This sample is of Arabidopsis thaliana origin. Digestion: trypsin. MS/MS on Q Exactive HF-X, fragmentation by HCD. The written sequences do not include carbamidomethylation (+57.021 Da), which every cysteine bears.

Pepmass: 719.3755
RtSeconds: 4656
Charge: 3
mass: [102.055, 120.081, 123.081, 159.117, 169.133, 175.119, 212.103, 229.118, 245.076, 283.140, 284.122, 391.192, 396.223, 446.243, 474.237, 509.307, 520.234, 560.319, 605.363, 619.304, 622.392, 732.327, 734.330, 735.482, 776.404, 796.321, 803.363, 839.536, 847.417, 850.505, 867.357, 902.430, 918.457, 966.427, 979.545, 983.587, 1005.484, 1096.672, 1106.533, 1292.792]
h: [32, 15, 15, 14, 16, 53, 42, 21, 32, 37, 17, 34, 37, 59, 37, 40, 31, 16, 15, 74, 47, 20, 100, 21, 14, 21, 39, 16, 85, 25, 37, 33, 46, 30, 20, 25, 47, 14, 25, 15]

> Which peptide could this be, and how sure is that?
NPAILLLDEATSALDVESER (very high)

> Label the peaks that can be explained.
imm. E at 102.06 | y1 at 175.12 | b2 at 212.10 | internal LD at 229.12 | internal DE at 245.08 | b3 at 283.14 | y3 at 391.19 | b4 at 396.22 | b5 at 509.31 | y4 at 520.23 | b6-NH3 at 605.36 | y5 at 619.30 | b6 at 622.39 | y6 at 734.33 | b7 at 735.48 | y7 at 847.42 | b8 at 850.51 | y8 at 918.46 | b9 at 979.55 | y9 at 1005.48 | y10 at 1106.53

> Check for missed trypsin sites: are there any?
Zero missed sites.